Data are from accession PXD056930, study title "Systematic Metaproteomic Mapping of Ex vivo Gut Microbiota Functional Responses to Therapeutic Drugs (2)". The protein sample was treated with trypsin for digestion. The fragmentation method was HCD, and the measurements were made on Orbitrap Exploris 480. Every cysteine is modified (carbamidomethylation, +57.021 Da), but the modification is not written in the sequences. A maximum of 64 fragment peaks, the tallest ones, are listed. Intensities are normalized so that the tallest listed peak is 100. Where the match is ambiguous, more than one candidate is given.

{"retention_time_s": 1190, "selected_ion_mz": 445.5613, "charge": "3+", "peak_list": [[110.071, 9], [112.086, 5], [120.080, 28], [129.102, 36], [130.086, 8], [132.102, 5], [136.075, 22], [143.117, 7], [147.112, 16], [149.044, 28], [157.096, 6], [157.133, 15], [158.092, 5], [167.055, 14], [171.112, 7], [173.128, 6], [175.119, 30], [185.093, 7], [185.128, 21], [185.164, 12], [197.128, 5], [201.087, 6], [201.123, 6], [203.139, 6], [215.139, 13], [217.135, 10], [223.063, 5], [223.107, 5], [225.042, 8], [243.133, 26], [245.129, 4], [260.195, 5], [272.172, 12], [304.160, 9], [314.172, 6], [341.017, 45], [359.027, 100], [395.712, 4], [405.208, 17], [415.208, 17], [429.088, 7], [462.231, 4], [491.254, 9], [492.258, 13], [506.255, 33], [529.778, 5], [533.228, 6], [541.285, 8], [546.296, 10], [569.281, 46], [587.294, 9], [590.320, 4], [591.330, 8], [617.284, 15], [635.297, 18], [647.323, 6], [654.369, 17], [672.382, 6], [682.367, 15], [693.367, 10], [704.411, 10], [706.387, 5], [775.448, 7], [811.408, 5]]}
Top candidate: EFRPGIETTER
Certainty: near certain, 99%
Close rivals: none in contention
Formula: C57H91N17O20
Calculated mass: 1333.6626 Da
Mass error: -0.4 ppm
Matched intensity: 29%
Backbone bonds with an ion: 7 of 10
Neutral mass: 1333.662 Da
Explained peaks: y1 = 175.119, y2 = 304.160, y3 = 405.208, y4 = 506.255, y5 = 635.297, y9²⁺ = 529.778, b5 = 587.294, b7²⁺ = 415.208, y1-NH3 = 158.092, y5-H2O = 617.284, b5-H2O = 569.281, b6-H2O = 682.367, b7-H2O = 811.408, imm(R-NH3) = 112.086, imm(F) = 120.080